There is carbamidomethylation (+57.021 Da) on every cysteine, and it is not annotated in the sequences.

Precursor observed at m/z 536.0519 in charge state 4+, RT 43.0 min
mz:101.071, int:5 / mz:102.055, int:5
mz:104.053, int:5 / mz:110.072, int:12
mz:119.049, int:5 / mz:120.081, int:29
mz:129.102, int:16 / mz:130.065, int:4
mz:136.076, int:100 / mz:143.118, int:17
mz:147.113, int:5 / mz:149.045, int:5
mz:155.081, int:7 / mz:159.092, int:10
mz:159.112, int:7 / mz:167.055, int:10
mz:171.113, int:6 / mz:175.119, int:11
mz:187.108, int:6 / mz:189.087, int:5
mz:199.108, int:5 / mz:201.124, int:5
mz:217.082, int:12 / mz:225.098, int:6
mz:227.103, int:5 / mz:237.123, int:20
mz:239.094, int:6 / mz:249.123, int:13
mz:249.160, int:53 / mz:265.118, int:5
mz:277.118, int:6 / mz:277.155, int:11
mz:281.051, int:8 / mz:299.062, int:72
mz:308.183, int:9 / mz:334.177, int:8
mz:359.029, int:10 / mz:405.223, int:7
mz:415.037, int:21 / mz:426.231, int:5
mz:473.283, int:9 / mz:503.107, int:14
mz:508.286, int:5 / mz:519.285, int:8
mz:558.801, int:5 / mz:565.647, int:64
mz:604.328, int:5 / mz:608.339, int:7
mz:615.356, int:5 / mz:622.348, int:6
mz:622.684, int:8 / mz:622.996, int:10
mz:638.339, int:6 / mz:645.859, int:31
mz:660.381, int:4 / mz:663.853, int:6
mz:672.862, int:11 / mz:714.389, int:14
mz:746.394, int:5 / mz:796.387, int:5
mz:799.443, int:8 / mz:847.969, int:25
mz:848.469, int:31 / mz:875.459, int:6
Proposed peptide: YLGLPGLHPRPPPAAMALNR - 99%
Molecular formula: C98H157N29O23S | Calculated monoisotopic mass: 2140.1728 Da | Organism: Homo sapiens
Fragment annotation:
m/z 136.076: immonium Y
m/z 565.647: y16+++
m/z 249.160: a2
m/z 645.859: y12++
m/z 848.469: y16++ M+1
m/z 847.969: y16++
m/z 143.118: int(LG-CO)
m/z 714.389: y13++
m/z 110.072: immonium H
m/z 175.119: y1
m/z 277.155: b2
m/z 473.283: y4
m/z 799.443: y15++
m/z 334.177: b3
m/z 519.285: y10++
m/z 622.684: y18+++ M+1
m/z 155.081: int(PG)
m/z 405.223: int(PGLH)
m/z 171.113: int(LG)
m/z 622.348: y18+++
m/z 604.328: y5
m/z 746.394: y7
m/z 104.053: immonium M

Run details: Material from Homo sapiens was analysed. Experimental condition: strain: HEK293T; medium: DMEM with 10% fetal calf serum and 2 mM glutamine; method: Q Exactive, HCD, label-free. Proteins were proteolysed with trypsin. The experiment used HCD for fragmentation.